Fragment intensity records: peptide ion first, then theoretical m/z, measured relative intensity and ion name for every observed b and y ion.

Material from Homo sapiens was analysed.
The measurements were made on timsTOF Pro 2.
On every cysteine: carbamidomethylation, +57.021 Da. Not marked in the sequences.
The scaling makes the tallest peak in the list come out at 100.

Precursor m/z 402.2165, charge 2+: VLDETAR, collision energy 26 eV
-----
  213.160;5 b2
  246.156;20 y2
  347.204;23 y3
  457.229;6 b4
  476.246;28 y4
  591.273;100 y5
  704.357;72 y6
-----

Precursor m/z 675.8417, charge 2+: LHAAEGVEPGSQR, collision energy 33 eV
-----
  251.150;74 b2
  322.187;66 b3
  393.224;71 b4
  447.231;40 y4
  522.267;41 b5
  544.284;40 y5
  579.289;67 b6
  673.326;40 y6
  678.357;100 b7
  772.395;71 y7
  807.400;93 b8
  829.416;44 y8
  958.459;50 y9
  1029.496;66 y10
  1100.533;86 y11
-----

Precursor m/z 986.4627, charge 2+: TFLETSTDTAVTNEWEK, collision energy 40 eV
-----
  249.123;40 b2
  276.155;22 y2
  362.207;25 b3
  462.235;58 y3
  491.250;43 b4
  591.277;3 y4
  592.298;53 b5
  679.330;22 b6
  705.320;32 y5
  780.377;30 b7
  806.368;100 y6
  895.404;32 b8
  905.436;50 y7
  976.473;36 y8
  996.452;3 b9
  1067.489;15 b10
  1077.521;28 y9
  1166.558;41 b11
  1192.548;30 y10
  1267.605;20 b12
  1293.596;28 y11
  1380.628;18 y12
  1381.648;16 b13
  1481.675;18 y13
  1510.691;13 b14
  1610.718;12 y14
-----